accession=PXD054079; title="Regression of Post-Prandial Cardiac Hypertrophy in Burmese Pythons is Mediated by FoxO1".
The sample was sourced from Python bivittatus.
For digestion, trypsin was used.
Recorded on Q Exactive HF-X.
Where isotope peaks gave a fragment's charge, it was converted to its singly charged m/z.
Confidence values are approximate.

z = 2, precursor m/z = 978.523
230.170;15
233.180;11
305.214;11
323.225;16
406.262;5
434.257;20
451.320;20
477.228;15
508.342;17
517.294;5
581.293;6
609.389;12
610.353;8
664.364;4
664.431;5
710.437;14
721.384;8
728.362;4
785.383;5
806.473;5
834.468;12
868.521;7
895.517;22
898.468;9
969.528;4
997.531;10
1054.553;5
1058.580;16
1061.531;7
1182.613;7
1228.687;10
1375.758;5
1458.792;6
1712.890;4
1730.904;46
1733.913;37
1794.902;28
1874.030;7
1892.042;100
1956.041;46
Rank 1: (+304.21)-EM(+15.99)FGLYGQTTGK(+304.21) (very high, 99%)
Formula: C75[13C]14H140N16[15N]4O26S; Matched intensity: 49%; Bonds covered: 10 of 11; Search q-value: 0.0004; Protein match: small monomeric GTPase (SAR1B, A0A9F5J1Y9); Taxon: Python bivittatus; Measured neutral mass: 1955.031 Da; Stretches of unproven order: G7-Q8
What each peak is:
230.170;15 <?>
233.180;11 <?>
305.214;11 <intact tag>
323.225;16 <?>
406.262;5 <a1>
434.257;20 <b1>
451.320;20 <y1>
477.228;15 <?>
508.342;17 <y2>
517.294;5 <b2-CH4SO>
581.293;6 <b2>
609.389;12 <y3>
610.353;8 <?>
664.364;4 <b3-CH4SO>
664.431;5 <?>
710.437;14 <y4>
721.384;8 <b4-CH4SO>
728.362;4 <b3>
785.383;5 <b4>
806.473;5 <?>
834.468;12 <b5-CH4SO>
868.521;7 <?>
895.517;22 <y6>
898.468;9 <b5>
969.528;4 <precursor-H2O 2+>
997.531;10 <b6-CH4SO>
1054.553;5 <b7-CH4SO>
1058.580;16 <y7>
1061.531;7 <b6>
1182.613;7 <b8-CH4SO>
1228.687;10 <y9>
1375.758;5 <y10>
1458.792;6 <y11-CH4SO>
1712.890;4 <?>
1730.904;46 <?>
1733.913;37 <?>
1794.902;28 <?>
1874.030;7 <?>
1892.042;100 <?>
1956.041;46 <precursor>